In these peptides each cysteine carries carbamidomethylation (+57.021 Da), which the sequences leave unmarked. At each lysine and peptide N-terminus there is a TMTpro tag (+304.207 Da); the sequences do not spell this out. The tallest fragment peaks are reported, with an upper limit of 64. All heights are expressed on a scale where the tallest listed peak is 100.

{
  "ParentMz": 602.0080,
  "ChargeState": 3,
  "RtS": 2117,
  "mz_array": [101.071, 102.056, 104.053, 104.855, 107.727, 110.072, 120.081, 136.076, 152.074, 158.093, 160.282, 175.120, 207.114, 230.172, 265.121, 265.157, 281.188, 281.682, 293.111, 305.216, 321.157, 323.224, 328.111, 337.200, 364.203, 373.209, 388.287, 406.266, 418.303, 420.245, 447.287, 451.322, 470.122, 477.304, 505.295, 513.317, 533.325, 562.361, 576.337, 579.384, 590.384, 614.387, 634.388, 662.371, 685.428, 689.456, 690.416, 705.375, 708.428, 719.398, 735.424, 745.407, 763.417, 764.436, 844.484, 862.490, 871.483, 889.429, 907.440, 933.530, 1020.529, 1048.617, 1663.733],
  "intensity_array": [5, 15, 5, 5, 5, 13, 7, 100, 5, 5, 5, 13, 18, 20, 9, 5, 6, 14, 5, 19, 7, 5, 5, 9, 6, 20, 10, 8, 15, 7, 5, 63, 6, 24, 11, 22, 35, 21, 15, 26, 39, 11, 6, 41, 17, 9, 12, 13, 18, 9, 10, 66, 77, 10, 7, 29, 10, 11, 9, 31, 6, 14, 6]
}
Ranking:
- LDETVAYEQK - 99%
Calculated mass: 1802.9911 Da
Precursor mass error: +6.1 ppm
Share of listed intensity explained: 59%
Cleavages seen: 9 of 9
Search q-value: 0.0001
Source protein: Rho GTPase-activating protein 25 (Arhgap25, Q8BYW1)
Residues: 162-171
Taxon: Mus musculus
Peak annotations: 451.32 -> y1, 579.38 -> y2, 708.43 -> y3, 871.48 -> y4, 418.30 -> b1, 533.33 -> b2, 662.37 -> b3, 763.42 -> b4, 862.49 -> b5, 933.53 -> b6, 562.36 -> y2-NH3, 281.68 -> y2-NH3++, 690.42 -> y3-H2O, 745.41 -> b4-H2O, 844.48 -> b5-H2O, 634.39 -> a3, 735.42 -> a4, 101.07 -> imm(Q), 102.06 -> imm(E), 136.08 -> imm(Y), 305.22 -> whole tag

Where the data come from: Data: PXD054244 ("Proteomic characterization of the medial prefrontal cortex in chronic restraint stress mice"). The sample originates from Mus musculus. Experimental condition: material: medial prefrontal cortex. The protease used was trypsin. The peptides were measured on Orbitrap Fusion Lumos.